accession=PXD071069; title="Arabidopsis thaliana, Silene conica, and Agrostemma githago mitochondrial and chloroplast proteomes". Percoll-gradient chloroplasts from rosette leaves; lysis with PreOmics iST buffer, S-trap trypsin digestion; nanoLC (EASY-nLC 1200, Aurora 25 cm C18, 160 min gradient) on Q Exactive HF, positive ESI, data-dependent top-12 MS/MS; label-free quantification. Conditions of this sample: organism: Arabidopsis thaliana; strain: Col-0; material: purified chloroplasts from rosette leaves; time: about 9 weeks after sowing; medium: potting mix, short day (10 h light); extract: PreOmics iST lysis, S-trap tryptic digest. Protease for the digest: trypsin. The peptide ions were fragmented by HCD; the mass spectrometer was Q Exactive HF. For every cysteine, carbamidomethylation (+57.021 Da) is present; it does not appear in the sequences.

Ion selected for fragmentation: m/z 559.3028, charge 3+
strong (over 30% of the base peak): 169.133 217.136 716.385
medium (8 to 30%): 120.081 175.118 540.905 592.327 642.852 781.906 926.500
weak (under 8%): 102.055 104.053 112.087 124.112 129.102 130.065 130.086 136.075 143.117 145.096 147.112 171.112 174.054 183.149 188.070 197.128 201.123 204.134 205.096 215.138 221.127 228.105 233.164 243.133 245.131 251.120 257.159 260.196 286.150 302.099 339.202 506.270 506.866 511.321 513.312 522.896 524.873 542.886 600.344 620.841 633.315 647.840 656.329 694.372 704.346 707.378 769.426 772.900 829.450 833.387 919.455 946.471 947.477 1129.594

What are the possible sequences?
LMFTTRPGTASPIQR
Confidence: 0.99

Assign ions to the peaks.
104.05 immonium M
112.09 immonium R-NH3
120.08 immonium F
175.12 y1
217.14 a2
245.13 b2
257.16 y4++
286.15 y2-NH3
339.20 int PIQ
506.27 int FTTR
513.31 y4
592.33 y11++
600.34 y5
642.85 y12++
707.38 y13-H2O++
716.39 y13++
772.90 y14-H2O++
781.91 y14++
829.45 y8
926.50 y9

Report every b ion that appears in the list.
b2.

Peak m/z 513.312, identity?
m/z 513.312: y4, the last 4 residues (PIQR), charge 1+.